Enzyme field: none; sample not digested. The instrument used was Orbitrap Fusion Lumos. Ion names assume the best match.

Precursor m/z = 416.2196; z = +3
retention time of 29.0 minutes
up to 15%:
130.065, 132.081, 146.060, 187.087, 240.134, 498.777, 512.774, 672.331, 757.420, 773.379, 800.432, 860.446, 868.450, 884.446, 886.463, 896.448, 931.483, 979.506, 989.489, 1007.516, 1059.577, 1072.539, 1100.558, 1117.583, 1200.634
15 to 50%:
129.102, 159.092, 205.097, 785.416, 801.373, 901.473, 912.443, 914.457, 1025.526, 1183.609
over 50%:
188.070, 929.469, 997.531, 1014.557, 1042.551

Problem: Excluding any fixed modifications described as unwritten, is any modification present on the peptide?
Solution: Negative.

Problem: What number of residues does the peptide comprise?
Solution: It has 9 residues.

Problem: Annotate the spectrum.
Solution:
* 1014.557 = a8
* 1042.551 = b8
* 929.469 = b7
* 159.092 = immonium W
* 912.443 = b7-17
* 1025.526 = b8-17
* 205.097 = y1
* 901.473 = a7
* 240.134 = b2-18
* 512.774 = b8-18^2
* 800.432 = b6
* 187.087 = y1-18

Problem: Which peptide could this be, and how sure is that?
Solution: KEKEREELW
Assignment confidence: 0.99
Close rivals: -